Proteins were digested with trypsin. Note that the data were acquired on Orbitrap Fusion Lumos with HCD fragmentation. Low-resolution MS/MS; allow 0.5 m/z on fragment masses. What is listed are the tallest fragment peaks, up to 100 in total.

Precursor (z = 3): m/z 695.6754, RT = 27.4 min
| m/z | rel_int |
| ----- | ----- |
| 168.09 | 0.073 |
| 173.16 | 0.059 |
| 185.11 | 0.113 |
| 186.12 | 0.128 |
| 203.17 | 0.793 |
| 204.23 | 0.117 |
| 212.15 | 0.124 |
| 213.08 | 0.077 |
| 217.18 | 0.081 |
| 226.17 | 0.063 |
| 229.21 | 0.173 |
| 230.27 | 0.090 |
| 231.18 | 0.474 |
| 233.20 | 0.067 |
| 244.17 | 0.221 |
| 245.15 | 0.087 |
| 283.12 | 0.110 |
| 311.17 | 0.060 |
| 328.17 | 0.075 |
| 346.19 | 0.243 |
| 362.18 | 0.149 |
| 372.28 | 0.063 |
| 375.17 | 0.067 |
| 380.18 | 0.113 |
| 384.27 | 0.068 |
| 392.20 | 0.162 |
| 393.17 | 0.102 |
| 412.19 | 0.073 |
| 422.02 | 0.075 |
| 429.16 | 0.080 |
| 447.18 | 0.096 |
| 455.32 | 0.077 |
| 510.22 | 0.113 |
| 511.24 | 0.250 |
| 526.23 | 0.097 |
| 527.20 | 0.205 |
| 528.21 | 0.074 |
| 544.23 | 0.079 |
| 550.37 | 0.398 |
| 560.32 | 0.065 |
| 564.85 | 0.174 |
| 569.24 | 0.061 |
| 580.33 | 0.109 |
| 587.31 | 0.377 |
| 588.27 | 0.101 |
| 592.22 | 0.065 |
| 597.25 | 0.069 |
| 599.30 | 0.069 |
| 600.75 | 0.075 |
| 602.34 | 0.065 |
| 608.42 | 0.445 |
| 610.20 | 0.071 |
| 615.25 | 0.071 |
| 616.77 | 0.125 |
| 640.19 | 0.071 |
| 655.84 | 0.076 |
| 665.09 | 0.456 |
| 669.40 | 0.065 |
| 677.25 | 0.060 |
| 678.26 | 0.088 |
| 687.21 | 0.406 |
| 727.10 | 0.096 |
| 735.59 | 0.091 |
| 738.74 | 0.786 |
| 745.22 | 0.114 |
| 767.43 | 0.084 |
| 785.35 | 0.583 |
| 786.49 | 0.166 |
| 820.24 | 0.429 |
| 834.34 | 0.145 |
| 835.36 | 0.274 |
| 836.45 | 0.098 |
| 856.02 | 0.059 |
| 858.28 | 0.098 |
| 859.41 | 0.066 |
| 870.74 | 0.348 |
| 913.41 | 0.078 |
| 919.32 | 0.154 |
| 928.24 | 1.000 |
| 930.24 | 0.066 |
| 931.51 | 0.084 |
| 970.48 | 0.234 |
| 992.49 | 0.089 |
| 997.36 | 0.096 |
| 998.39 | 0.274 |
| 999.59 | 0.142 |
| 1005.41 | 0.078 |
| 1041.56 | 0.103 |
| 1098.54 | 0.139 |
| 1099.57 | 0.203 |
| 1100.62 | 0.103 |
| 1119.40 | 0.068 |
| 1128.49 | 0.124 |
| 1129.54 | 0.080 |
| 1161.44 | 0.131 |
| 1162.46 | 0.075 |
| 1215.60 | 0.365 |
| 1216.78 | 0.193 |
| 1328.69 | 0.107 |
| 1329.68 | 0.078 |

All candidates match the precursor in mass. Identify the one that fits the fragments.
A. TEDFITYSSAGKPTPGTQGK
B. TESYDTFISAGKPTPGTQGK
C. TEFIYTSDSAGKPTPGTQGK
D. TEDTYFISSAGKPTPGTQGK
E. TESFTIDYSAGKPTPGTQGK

Choice D, TEDTYFISSAGKPTPGTQGK. Matching the b and y ions to the spectrum gives 18 for A, 15 for B, 14 for C, 24 for D and 14 for E.

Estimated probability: 99%
Peak identities: y18^2 (928.24); a2 (203.17); y15^2 (738.74); y8 (785.35); b2 (231.18); y14^2 (665.09); y13^2 (608.42); y16^2 (820.24); y6 (587.31); y13 (1215.60); y17^2 (870.74); b3 (346.19); y10 (970.48); y13 13C (1216.78); y12^2 (564.85); y8 13C (786.49); y2-H2O (186.12); y12 (1128.49); y14 (1328.69); y11 (1041.56); y6 13C (588.27); b4 (447.18); y19^2 (992.49); y8-H2O (767.43); y4^2 (217.18); b4-H2O (429.16); y12 13C (1129.54); y14 13C (1329.68); y9 (913.41); b3-H2O (328.17); b5 (610.20); b5-H2O (592.22); y6-H2O (569.24)